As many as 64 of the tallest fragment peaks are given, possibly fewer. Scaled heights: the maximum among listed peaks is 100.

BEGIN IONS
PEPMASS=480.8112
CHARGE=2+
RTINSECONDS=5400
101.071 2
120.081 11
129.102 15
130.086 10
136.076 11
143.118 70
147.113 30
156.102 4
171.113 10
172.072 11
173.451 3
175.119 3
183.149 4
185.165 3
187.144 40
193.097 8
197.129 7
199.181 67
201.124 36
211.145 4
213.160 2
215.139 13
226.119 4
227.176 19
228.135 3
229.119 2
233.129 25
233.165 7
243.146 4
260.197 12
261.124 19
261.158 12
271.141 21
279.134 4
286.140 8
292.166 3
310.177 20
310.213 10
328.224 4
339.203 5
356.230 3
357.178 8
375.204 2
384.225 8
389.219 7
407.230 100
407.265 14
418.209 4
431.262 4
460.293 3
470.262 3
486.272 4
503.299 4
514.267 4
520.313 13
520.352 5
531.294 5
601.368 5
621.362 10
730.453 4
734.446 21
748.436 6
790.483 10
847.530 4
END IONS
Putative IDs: {"IIITLPYK": "secure, 99%"}
Mods: none; Elemental formula: C48H81N9O11; Theoretical neutral mass: 959.6056 Da; Error: +2.4 ppm; Cleavages seen: 7 of 7; From protein: ATPase/histidine kinase/DNA gyrase B/HSP90 domain protein (HMPREF0397_0772, D5RC37); Location: 545-552; Species: Fusobacterium nucleatum; Neutral mass: 959.608 Da
Peak annotations:
ion	m/z
y1-H2O	129.10
y1-NH3	130.09
immonium Y	136.08
y1	147.11
a2	199.18
b2	227.18
y2-H2O	292.17
y2	310.18
internal-IIT-H2O	310.21
internal-IIT	328.22
y3-H2O	389.22
y3	407.23
y4	520.31
y5	621.36
y6	734.45
y7	847.53

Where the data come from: The sample material stems from Fusobacterium nucleatum subsp. nucleatum ATCC 23726. Recorded for this sample: strain: ATCC 23726; material: cells; genome: NZ_CP028109.1. Cleavage enzyme: trypsin. Instrument used: Orbitrap Fusion. Fragmentation used: HCD.